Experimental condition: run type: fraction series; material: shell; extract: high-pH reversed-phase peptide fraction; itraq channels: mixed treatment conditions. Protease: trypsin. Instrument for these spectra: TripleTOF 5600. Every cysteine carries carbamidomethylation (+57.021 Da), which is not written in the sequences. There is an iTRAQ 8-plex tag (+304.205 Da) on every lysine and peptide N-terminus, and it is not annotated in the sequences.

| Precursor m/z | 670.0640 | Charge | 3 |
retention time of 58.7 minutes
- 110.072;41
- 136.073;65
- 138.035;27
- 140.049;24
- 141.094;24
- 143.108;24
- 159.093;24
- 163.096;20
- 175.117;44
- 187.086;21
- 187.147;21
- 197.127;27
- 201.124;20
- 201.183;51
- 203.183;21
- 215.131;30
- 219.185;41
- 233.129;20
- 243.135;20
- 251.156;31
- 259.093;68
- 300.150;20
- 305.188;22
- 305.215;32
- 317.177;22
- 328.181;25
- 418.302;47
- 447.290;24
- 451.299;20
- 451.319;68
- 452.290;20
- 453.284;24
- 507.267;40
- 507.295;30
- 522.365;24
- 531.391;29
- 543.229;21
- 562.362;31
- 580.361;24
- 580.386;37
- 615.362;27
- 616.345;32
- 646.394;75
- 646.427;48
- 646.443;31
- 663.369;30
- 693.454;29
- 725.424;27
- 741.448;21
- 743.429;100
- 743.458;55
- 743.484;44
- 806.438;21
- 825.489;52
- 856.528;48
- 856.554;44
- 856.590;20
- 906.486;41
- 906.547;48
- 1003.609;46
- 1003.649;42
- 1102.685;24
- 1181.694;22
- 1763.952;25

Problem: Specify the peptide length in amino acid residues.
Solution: The peptide has 15 residues.

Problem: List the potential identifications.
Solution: LLDPLFVYPSTILGR (confidence 98%)

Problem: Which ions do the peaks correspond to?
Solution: imm. Y at 136.073, y1 at 175.117, intact tag at 305.215, b1 at 418.302, b2 at 531.391, y6 at 646.394, y7-H2O at 725.424, y7 at 743.429, b4 at 743.458, b5 at 856.554, b6 at 1003.609, b7 at 1102.685

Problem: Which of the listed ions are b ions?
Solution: b1, b2, b4, b5, b6 and b7.

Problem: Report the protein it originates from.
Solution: Magnesium transporter (Ahy_A09g046718, A0A445BQQ0), residues 84 to 98 (shared; other genes: 2).

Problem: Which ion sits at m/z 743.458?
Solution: The m/z 743.458 peak is b4, meaning the first 4 residues (LLDP), charge 1+.

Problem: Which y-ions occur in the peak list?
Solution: y1, y6 and y7.